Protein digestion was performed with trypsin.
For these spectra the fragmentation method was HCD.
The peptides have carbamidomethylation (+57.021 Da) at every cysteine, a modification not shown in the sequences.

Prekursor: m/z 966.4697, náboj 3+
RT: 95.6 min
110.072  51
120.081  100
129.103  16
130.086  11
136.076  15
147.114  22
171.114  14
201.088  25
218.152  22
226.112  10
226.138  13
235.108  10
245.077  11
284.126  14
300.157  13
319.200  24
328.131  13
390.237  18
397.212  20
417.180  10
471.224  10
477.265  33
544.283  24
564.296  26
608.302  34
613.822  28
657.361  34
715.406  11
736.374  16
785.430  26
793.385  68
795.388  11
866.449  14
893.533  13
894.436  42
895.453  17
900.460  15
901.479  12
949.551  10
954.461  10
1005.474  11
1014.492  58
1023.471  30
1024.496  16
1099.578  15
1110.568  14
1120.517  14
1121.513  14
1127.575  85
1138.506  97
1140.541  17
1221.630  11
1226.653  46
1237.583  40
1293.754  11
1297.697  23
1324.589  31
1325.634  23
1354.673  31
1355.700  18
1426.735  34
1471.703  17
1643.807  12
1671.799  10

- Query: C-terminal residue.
  Lysine, K.

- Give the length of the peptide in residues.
  It contains 27 residues.

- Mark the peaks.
  y1 +K 147.114, y2 +A 218.152, y3 +T 319.200, y4 +A 390.237, y5 +S 477.265, y6 +M 608.302, y7 +Q 736.374, y8 +G 793.385, y9 +T 894.436, y10 +E 1023.471, y11 +D 1138.506, y12 +V 1237.583, y13 +S 1324.589, y14 +F 1471.703, b3 +PEG 284.126, b4 +L 397.212, b5 +F 544.283, b6 +L 657.361, b7 +Q 785.430, b8 +D 900.460, b9 +N 1014.492, b10 +I 1127.575, b11 +V 1226.653, b12 +A 1297.697, b13 +E 1426.735, y1-H2O 129.103, y1-NH3 130.086, y10-H2O 1005.474, y11-H2O 1120.517, b10-NH3 1110.568, b15-NH3 1643.807, a10 1099.578, int(GL) 171.114, int(AE) 201.088, int(FS) 235.108, int(DE) 245.077, int(EGL) 300.157, int(LQDN) 471.224, imm(F) 120.081, y11-H2O isotope 1121.513

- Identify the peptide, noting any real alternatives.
  PEGLFLQDNIVAEFSVDETGQMSATAK
Posterior probability: 99%

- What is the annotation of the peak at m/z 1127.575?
  The peak at m/z 1127.575 is b10: the first 10 residues (PEGLFLQDNI), charge 1+.

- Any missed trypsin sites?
  It has none.